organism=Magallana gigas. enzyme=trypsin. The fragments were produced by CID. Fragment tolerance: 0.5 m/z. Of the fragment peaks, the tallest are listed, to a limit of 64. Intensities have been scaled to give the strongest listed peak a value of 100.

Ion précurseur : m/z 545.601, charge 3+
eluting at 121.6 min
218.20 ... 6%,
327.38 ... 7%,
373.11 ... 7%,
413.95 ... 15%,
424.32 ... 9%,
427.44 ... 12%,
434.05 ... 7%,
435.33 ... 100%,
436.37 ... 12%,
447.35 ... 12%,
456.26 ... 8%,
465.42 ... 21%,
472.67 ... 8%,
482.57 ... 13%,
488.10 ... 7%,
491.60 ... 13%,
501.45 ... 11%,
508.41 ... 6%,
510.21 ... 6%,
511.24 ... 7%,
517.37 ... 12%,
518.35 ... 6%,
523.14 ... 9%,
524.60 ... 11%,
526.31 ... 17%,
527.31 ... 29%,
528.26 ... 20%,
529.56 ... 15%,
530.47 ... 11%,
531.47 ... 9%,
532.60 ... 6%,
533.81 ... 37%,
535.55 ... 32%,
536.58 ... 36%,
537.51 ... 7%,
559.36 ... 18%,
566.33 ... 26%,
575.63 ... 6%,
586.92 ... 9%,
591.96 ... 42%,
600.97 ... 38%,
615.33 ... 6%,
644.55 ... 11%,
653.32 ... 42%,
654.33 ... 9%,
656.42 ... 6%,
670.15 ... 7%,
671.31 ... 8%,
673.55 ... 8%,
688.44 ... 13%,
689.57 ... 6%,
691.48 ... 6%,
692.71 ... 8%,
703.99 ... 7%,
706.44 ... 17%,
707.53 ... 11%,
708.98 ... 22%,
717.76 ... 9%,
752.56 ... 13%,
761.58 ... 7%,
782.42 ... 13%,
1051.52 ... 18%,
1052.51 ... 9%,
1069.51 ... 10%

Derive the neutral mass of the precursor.
It comes to 1633.781 Da, via (m/z − 1.00728) × 3.

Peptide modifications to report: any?
No, there is none to report.

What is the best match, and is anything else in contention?
1) ISATSVFFESMPYR (99%)

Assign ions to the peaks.
435.33 [y3]; 591.96 [b11-H2O++]; 653.32 [y5]; 600.97 [b11++]; 535.55 [b10++]; 566.33 [y4]; 708.98 [y12-H2O++]; 465.42 [y7++]; 559.36 [b6]; 1051.52 [b10-H2O]; 526.31 [b10-H2O++]; 706.44 [b7]; 688.44 [b7-H2O]; 782.42 [y6]; 752.56 [y13-H2O++]; 436.37 [y3 isotope]; 427.44 [b8++]; 1069.51 [b10]; 654.33 [y5 isotope]; 717.76 [y12++]; 1052.51 [b10-H2O isotope]; 456.26 [y7-H2O++]; 673.55 [y11-H2O++]; 761.58 [y13++]; 373.11 [b4]; 327.38 [y5++]; 689.57 [b7-H2O isotope]; 218.20 [y3++]